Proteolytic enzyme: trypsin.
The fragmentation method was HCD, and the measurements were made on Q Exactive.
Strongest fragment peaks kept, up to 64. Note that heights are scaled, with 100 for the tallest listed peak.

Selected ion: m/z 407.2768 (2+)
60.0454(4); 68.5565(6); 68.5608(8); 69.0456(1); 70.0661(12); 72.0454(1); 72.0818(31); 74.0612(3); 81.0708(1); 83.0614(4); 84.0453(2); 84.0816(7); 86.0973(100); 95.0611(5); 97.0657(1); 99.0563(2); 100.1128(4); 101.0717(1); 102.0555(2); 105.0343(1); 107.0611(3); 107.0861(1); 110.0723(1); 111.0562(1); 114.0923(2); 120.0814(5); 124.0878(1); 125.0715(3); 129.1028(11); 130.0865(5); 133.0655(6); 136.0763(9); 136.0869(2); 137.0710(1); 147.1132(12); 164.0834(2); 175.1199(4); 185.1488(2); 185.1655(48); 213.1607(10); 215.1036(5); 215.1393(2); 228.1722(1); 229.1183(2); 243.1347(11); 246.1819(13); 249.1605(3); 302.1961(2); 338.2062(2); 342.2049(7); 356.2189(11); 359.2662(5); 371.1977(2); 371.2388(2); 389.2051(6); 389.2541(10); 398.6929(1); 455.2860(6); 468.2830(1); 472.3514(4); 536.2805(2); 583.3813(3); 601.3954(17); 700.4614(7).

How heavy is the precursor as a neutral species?
812.539 Da; that is (m/z − 1.00728) times 2.

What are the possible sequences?
  LVQ[+0.9840]LLVK | high

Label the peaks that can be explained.
72.0818 = imm(V); 84.0816 = imm(K-NH3); 86.0973 = imm(L/I); 129.1028 = y1-H2O; 130.0865 = y1-NH3; 147.1132 = y1; 185.1655 = a2; 213.1607 = b2; 215.1393 = internal Q[+0.9840]L-CO; 228.1722 = y2-H2O; 229.1183 = internal VQ[+0.9840]; 243.1347 = internal Q[+0.9840]L; 246.1819 = y2; 342.2049 = b3; 356.2189 = internal Q[+0.9840]LL; 359.2662 = y3; 455.2860 = b4; 472.3514 = y4; 601.3954 = y5; 700.4614 = y6

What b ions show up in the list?
b2, b3 and b4.